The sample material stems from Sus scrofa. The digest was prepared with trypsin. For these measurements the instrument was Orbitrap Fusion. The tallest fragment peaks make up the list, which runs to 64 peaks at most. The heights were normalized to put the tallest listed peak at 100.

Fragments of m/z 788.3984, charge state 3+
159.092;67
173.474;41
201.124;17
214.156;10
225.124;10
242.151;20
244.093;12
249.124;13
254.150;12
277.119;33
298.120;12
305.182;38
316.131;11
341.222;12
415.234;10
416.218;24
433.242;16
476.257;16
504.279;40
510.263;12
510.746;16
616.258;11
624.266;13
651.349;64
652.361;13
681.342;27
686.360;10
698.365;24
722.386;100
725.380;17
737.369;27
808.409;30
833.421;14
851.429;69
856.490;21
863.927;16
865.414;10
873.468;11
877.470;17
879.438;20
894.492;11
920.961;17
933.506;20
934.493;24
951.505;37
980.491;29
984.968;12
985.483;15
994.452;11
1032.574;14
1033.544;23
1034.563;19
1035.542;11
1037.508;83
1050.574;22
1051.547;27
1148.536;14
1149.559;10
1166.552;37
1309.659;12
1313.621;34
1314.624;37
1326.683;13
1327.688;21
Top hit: QIVWNGPVGVFEWEAFAQGTK
How sure: 0.99
Next best: none close
Modifications: none
Formula: C112H159N27O30
Calculated monoisotopic mass: 2362.1746 Da
Mass error: -0.5 ppm
Bonds covered: 14 of 20
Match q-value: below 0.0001
Neutral mass: 2362.173 Da
Labelled peaks:
159.092;67 (immonium W)
173.474;41 (?)
201.124;17 (?)
214.156;10 (a2)
225.124;10 (b2-NH3)
242.151;20 (b2)
244.093;12 (?)
249.124;13 (internal FE-CO)
254.150;12 (internal GPV)
277.119;33 (internal FE)
298.120;12 (internal EW-H2O)
305.182;38 (y3)
316.131;11 (internal EW)
341.222;12 (b3)
415.234;10 (y4-H2O)
416.218;24 (y4-NH3)
433.242;16 (y4)
476.257;16 (?)
504.279;40 (y5)
510.263;12 (?)
510.746;16 (y9-NH3^2+)
616.258;11 (?)
624.266;13 (?)
651.349;64 (y6)
652.361;13 (?)
681.342;27 (b6-NH3)
686.360;10 (?)
698.365;24 (b6)
722.386;100 (y7)
725.380;17 (?)
737.369;27 (?)
808.409;30 (?)
833.421;14 (y15^2+)
851.429;69 (y8)
856.490;21 (?)
863.927;16 (?)
865.414;10 (?)
873.468;11 (?)
877.470;17 (?)
879.438;20 (?)
894.492;11 (b8)
920.961;17 (?)
933.506;20 (b9-H2O)
934.493;24 (?)
951.505;37 (b9)
980.491;29 (?)
984.968;12 (?)
985.483;15 (?)
994.452;11 (?)
1032.574;14 (b10-H2O)
1033.544;23 (b10-NH3)
1034.563;19 (?)
1035.542;11 (?)
1037.508;83 (y9)
1050.574;22 (b10)
1051.547;27 (?)
1148.536;14 (y10-H2O)
1149.559;10 (?)
1166.552;37 (y10)
1309.659;12 (b12-NH3)
1313.621;34 (y11)
1314.624;37 (y11 iso1)
1326.683;13 (b12)
1327.688;21 (b12 iso1)